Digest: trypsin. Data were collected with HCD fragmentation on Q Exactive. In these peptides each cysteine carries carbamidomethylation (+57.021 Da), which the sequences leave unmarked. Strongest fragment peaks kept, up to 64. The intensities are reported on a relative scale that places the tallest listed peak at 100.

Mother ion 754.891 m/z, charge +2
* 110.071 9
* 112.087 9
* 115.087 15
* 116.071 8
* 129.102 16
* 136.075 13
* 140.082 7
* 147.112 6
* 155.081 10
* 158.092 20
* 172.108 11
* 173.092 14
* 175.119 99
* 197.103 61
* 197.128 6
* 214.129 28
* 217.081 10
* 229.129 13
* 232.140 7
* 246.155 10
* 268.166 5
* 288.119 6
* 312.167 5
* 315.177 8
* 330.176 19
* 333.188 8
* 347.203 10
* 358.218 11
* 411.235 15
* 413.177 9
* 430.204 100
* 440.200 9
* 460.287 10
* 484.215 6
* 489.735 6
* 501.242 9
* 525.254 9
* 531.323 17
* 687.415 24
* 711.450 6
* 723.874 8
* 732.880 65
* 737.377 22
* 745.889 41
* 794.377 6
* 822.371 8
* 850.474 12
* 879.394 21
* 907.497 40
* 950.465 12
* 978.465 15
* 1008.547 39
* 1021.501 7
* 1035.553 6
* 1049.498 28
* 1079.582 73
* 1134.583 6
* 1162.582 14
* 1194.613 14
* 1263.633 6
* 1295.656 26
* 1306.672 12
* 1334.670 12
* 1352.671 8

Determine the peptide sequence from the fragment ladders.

In neutral form, the 2+ precursor at m/z 754.891 has a mass of 1507.767 Da.

The y ions, taken from the C-terminus, build up from water plus a proton (19.018):
y1 175.119: +156.101 = R
y2 246.155: +71.036 = A
y3 347.203: +101.048 = T
y4 460.287: +113.084 = L/I
y5 531.323: +71.036 = A
y 687.415: +156.092 = a gap that fits R, or G + V (order open)
y 850.474: +163.059 = Y
y 907.497: +57.023 = G
y 1008.547: +101.050 = T
y 1079.582: +71.035 = A
y 1194.613: +115.031 = D
y 1295.656: +101.043 = T
MH+ exceeds the last y ion by 213.12, corresponding to a gap that fits G + R, or N + V (order open)

b series | from N-terminus | start H+ (1.007):
b2 214.129: +213.122 = a gap that fits G + R, or N + V (order open)
b3 315.177: +101.048 = T
b4 430.204: +115.027 = D
b5 501.242: +71.038 = A
b 822.371: +321.129 = an unresolved gap
b 879.394: +57.023 = G
b 978.465: +99.071 = V
b 1049.498: +71.033 = A
b 1162.582: +113.084 = L/I
b 1263.633: +101.051 = T
b 1334.670: +71.037 = A
Last b ion to MH+ minus water: 156.09 = R

What the steps support is {213.122}TDATGYGVALTAR; they leave the rest open. I and L are not distinguished.

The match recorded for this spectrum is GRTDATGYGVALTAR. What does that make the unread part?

213.122 Da is GR, whose residues add up to 213.123.
Whole peptide: calculated 1507.774 Da, measured 1507.767.

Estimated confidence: 0.99
What each peak is: {"112.09": "immonium R-NH3", "136.08": "immonium Y", "155.08": "int(AT-H2O)", "158.09": "y1-NH3", "173.09": "int(AT)", "175.12": "y1", "197.10": "b2-NH3", "214.13": "b2", "217.08": "int(TD)", "229.13": "y2-NH3", "246.16": "y2", "288.12": "int(TDA)", "315.18": "b3", "330.18": "y3-NH3", "347.20": "y3", "413.18": "b4-NH3", "430.20": "b4", "440.20": "b9²⁺", "460.29": "y4", "484.22": "b5-NH3", "489.74": "b10²⁺", "501.24": "b5", "525.25": "b11²⁺", "531.32": "y5", "687.42": "y7", "745.89": "p-H2O²⁺", "794.38": "a8", "822.37": "b8", "850.47": "y8", "879.39": "b9", "907.50": "y9", "950.47": "a10", "978.47": "b10", "1008.55": "y10", "1021.50": "a11", "1049.50": "b11", "1079.58": "y11", "1134.58": "a12", "1162.58": "b12", "1194.61": "y12", "1263.63": "b13", "1295.66": "y13", "1306.67": "a14", "1334.67": "b14"}